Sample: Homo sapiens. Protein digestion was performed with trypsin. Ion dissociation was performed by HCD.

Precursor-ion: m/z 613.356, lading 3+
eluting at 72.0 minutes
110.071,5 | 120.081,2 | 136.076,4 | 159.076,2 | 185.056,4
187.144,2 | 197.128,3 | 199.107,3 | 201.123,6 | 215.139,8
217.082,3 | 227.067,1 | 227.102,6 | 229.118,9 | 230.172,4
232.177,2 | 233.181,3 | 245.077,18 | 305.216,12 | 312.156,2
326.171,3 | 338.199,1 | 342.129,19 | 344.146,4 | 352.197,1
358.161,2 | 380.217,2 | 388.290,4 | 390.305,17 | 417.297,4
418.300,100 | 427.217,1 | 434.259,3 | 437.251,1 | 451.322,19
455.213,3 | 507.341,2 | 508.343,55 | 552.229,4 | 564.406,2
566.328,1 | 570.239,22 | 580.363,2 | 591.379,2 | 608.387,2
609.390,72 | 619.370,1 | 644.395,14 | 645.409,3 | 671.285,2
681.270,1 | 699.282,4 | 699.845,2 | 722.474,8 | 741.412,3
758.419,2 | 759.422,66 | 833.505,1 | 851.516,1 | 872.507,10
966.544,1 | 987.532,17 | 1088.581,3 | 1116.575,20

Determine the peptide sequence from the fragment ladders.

For precursor m/z 613.356 and charge 3+: neutral mass 1837.046 Da.

In the y series, reading runs from the C-terminus and begins at water plus a proton (19.018):
y1 451.322: +432.304 = K(+304.21)
y2 508.343: +57.021 = G
y3 609.390: +101.047 = T
y4 722.474: +113.084 = L/I
y5 851.516: +129.042 = E
y6 966.544: +115.028 = D
Delta mass, final y ion to intact peptide (MH+): 871.51 = an unresolved gap

Start at 1.007 (a proton) and follow the b series from the N-terminus:
b1 418.300: +417.293 = L/I with the terminal +304.21
b3 644.395: +226.095 = a gap (could be E + P, in either order)
b4 759.422: +115.027 = D
b5 872.507: +113.085 = L/I
b6 987.532: +115.025 = D
b7 1116.575: +129.043 = E

These steps get as far as (tmtpro)-L[gap 226.095]DLDELTGK(tmtpro), leaving the gaps open. L is written for L/I.

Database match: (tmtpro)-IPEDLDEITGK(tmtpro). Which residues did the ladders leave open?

PE weighs 226.095, for the gap of 226.095.
Calculated mass 1837.033 Da; observed 1837.046 Da.

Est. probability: 90%
Interpreted peaks:
- 451.32: y1
- 508.34: y2
- 609.39: y3
- 722.47: y4
- 851.52: y5
- 966.54: y6
- 418.30: b1
- 644.40: b3
- 759.42: b4
- 872.51: b5
- 987.53: b6
- 1116.58: b7
- 591.38: y3-H2O
- 833.51: y5-H2O
- 741.41: b4-H2O
- 390.31: a1
- 1088.58: a7
- 159.08: TG internal
- 187.14: IT-CO internal
- 197.13: IT-H2O internal
- 199.11: PE-CO internal
- 201.12: DL-CO internal
- 215.14: IT internal
- 217.08: ED-CO internal
- 227.07: ED-H2O internal
- 227.10: PE internal
- 229.12: DL internal
- 245.08: ED internal
- 342.13: PED internal
- 344.15: DLD internal
- 358.16: EDL internal
- 455.21: PEDL internal
- 570.24: PEDLD internal
- 699.28: PEDLDE internal
- 305.22: intact tag